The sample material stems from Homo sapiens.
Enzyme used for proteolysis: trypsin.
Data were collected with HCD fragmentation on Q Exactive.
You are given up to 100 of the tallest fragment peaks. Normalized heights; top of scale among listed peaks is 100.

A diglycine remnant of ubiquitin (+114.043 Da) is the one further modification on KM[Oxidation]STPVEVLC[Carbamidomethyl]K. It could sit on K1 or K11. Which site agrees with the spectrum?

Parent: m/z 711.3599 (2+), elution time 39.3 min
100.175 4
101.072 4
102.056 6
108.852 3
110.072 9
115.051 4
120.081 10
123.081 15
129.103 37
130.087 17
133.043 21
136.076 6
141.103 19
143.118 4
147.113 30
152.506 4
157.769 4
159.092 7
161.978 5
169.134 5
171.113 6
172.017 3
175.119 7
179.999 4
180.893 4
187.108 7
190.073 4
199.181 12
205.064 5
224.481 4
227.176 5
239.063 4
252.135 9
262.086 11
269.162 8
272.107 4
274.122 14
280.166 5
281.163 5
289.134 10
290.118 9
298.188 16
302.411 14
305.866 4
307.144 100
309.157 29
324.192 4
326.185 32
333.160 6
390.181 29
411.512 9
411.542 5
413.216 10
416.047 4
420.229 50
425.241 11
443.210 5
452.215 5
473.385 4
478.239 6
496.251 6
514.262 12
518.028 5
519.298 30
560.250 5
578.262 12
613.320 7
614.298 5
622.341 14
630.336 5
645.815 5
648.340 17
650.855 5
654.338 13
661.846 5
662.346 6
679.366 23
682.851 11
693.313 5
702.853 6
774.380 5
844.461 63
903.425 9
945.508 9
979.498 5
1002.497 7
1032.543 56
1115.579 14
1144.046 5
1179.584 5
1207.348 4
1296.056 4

The site is K1, that is, K[GG]M[Oxidation]STPVEVLC[Carbamidomethyl]K. y2 at 307.144, y7 at 844.461 and y9 at 1032.543 can be explained by K1 but not by K11.

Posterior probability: 0.99
Identified fragments:
mz,ion
102.06,imm. E
129.10,y1-H2O
130.09,y1-NH3
133.04,imm. C(cam)
147.11,y1
274.12,int. LC[Carbamidomethyl]
289.13,y2-H2O
290.12,y2-NH3
307.14,y2
326.19,b2-CH4SO
390.18,b2
413.22,b3-CH4SO
420.23,y3
425.24,int. PVEV
443.21,b7-H2O++
452.22,b7++
514.26,b4-CH4SO
519.30,y4
560.25,b4-H2O
578.26,b4
648.34,y5
679.37,precursor-CH4SO++
702.85,precursor-NH3++
774.38,b6
844.46,y7
903.43,b7
945.51,y8
1002.50,b8
1032.54,y9
1115.58,b9
1179.58,y10